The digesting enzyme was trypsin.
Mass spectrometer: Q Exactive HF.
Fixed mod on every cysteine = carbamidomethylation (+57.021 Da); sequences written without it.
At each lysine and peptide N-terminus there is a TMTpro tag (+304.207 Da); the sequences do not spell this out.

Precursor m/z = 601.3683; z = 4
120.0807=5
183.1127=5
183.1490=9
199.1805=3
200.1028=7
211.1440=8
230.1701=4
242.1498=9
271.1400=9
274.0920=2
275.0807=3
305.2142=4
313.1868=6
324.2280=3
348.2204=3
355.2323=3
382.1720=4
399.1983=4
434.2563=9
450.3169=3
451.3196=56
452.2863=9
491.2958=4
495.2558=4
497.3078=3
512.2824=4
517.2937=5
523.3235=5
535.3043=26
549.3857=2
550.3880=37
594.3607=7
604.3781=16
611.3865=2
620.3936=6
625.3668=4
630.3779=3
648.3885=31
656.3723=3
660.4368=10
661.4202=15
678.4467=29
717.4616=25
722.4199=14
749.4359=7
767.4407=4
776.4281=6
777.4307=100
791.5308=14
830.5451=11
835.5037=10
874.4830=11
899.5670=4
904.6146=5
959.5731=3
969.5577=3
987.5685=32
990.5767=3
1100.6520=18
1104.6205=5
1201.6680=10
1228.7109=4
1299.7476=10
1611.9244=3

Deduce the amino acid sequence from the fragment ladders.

At charge 4+, a precursor m/z of 601.3683 gives a neutral mass of 2401.444 Da.

From the C-terminus, the y series, with water plus one proton (19.018) as its origin:
y1 451.3196: +432.3018 = K(+304.21)
y2 550.3880: +99.0684 = V
y3 678.4467: +128.0587 = Q
y4 791.5308: +113.0841 = L/I
y5 904.6146: +113.0838 = L/I
Delta (MH+ - last y): 1497.84 = a gap of unknown composition

Series: b; read from: N-terminus; start: a proton (1.007):
b1 434.2563: +433.2490 = E with the terminal +304.21
b2 535.3043: +101.0480 = T
b3 648.3885: +113.0842 = L/I
b4 777.4307: +129.0422 = E
b5 874.4830: +97.0523 = P
b6 987.5685: +113.0855 = L/I
b7 1100.6520: +113.0835 = L/I
b8 1228.7109: +128.0589 = Q
b9 1299.7476: +71.0367 = A
b 1611.9244: +312.1768 = a gap of unknown composition

From b 1299.7476, y 904.6146 and the neutral mass: 199.10 = a gap that could be A + Q

These steps get as far as ETLEPLLQA[gap 199.10]LLQVK, leaving the gaps open. L = Leu or Ile.

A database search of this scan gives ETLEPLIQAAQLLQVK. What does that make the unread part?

199.10: AQ, 199.096 by calculation
The whole peptide comes to 2401.444 Da, against 2401.444 measured.

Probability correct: 0.99
Labelled peaks:
183.1490,int PL-CO
200.1028,int QA
211.1440,int PL
242.1498,int IQ
271.1400,int QAA
305.2142,intact tag
313.1868,int IQA
324.2280,int PLI
355.2323,int LIQ
399.1983,int QAAQ
434.2563,b1
451.3196,y1
452.2863,int PLIQ
517.2937,b2-H2O
523.3235,int PLIQA
535.3043,b2
550.3880,y2
594.3607,int PLIQAA
620.3936,a3
630.3779,b3-H2O
648.3885,b3
660.4368,y3-H2O
661.4202,y3-NH3
678.4467,y3
749.4359,a4
777.4307,b4
791.5308,y4
874.4830,b5
904.6146,y5
959.5731,a6
969.5577,b6-H2O
987.5685,b6
1100.6520,b7
1228.7109,b8
1299.7476,b9
1611.9244,b12